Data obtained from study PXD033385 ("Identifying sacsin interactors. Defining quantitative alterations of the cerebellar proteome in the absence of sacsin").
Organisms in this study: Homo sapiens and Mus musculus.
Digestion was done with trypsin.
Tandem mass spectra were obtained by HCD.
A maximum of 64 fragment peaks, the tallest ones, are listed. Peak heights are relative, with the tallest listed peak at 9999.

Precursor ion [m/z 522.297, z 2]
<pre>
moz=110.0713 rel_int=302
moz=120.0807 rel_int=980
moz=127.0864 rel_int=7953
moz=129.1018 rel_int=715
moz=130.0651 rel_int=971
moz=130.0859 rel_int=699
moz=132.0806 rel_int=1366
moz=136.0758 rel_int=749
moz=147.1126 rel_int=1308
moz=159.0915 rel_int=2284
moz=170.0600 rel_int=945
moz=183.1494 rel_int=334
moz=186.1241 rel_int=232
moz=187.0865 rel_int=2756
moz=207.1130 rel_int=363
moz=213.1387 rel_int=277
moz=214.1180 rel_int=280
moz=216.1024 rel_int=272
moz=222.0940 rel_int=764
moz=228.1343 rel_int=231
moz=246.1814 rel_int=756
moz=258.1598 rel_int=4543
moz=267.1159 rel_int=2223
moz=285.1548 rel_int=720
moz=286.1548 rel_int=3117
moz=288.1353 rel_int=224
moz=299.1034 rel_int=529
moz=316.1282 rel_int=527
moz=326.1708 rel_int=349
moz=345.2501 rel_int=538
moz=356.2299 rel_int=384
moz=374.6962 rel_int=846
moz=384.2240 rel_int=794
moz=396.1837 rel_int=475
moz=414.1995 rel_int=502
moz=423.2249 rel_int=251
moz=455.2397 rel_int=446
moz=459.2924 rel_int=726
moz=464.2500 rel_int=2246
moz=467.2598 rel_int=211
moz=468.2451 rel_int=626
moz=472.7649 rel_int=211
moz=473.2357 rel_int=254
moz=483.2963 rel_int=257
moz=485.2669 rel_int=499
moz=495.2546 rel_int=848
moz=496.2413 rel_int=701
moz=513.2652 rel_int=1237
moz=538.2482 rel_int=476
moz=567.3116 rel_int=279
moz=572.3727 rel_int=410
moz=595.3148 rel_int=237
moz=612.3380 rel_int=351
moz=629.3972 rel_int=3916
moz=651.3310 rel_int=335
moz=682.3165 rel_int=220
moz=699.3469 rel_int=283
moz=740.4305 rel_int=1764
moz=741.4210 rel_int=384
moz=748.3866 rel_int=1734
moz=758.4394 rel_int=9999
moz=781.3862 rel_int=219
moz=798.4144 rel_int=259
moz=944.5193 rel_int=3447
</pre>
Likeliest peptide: VWEGLNVVK, probability 99%
Mods: none
Molecular formula: C49H78N12O13
Share of listed intensity explained: 57%
Backbone bonds with an ion: 8 of 8
Precursor neutral mass: 1042.579 Da
Cleavage: one end was not made by the enzyme
Order not fixed by the main ion series: none
Ions assigned: 129.1018 = y1-H2O+, 130.0859 = y1-NH3+, 147.1126 = y1+, 159.0915 = immonium W, 186.1241 = NV-CO internal, 214.1180 = NV internal, 228.1343 = LN internal, 246.1814 = y2+, 258.1598 = a2+, 285.1548 = GLN internal, 286.1548 = b2+, 288.1353 = WE-CO internal, 316.1282 = WE internal, 345.2501 = y3+, 384.2240 = GLNV internal, 414.1995 = EGLN internal, 459.2924 = y4+, 464.2500 = y8-NH3++, 472.7649 = y8++, 572.3727 = y5+, 629.3972 = y6+, 682.3165 = b6-NH3+, 699.3469 = b6+, 740.4305 = y7-H2O+, 741.4210 = y7-NH3+, 758.4394 = y7+, 781.3862 = b7-NH3+, 798.4144 = b7+, 944.5193 = y8+